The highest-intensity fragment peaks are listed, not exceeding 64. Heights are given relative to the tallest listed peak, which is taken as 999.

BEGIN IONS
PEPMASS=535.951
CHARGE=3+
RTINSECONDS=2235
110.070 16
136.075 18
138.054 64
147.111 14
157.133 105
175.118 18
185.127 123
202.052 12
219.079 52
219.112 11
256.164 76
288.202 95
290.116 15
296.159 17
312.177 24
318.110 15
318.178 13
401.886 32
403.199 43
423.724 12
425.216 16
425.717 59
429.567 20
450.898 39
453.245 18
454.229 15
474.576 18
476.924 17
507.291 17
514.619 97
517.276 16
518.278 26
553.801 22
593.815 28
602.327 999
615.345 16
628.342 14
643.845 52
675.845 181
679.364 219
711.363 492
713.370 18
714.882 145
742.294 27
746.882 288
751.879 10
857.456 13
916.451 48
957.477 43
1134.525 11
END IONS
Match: LAAM[Oxidation]PAYTRPTEIR, 99%
Mods: oxidation on M4; Theoretical neutral mass: 1604.8345 Da; Intensity explained: 85%; Observed mass: 1604.831 Da; Stretches of unproven order: Y7-R9, P10-E12
Assignments: 175.118 y1, 288.202 y2, 615.345 y5, 518.278 y8^2, 553.801 y9^2, 602.327 y10^2, 675.845 y11^2, 450.898 y11^3, 711.363 y12^2, 474.576 y12^3, 746.882 y13^2, 185.127 b2, 256.164 b3, 403.199 b4, 593.815 y10-NH3^2, 643.845 y11-CH4SO^2, 679.364 y12-CH4SO^2, 714.882 y13-CH4SO^2, 507.291 b6-CH4SO, 157.133 a2, 514.619 precursor-CH4SO^3, 219.079 int(AM[Oxidation]), 290.116 int(AAM[Oxidation]), 136.075 imm(Y)

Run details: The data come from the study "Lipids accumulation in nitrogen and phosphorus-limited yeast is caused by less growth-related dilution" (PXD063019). Species in the dataset: Yarrowia lipolytica and Rhodotorula toruloides. Sample details: strain: IFO0880; material: cells; method: label-free data-dependent acquisition, Orbitrap Fusion Lumos. Peptides were produced with trypsin as the protease. Fragmentation by HCD.